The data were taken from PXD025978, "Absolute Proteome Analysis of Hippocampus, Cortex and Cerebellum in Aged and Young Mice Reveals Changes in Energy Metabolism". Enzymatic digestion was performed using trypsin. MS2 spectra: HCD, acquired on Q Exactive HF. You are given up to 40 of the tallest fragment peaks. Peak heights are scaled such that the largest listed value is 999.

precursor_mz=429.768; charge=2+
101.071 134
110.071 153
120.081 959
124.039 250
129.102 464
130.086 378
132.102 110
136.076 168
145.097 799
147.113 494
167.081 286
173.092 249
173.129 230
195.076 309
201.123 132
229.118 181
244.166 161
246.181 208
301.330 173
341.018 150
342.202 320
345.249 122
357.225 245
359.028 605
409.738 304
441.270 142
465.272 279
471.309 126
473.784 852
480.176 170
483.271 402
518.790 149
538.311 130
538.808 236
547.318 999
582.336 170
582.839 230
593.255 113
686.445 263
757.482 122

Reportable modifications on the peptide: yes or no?
No, there is none to report.

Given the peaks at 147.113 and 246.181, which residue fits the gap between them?
Difference 99.068, in line with valine (V) (residue mass 99.068).

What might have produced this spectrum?
1) TADLLVVK (confidence 0.99)

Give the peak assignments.
mz,ion
129.102,y1-H2O
130.086,y1-NH3
145.097,a2
147.113,y1
173.092,b2
246.181,y2
342.202,internal DLL
345.249,y3
441.270,internal DLLV
686.445,y6
757.482,y7

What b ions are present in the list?
b2.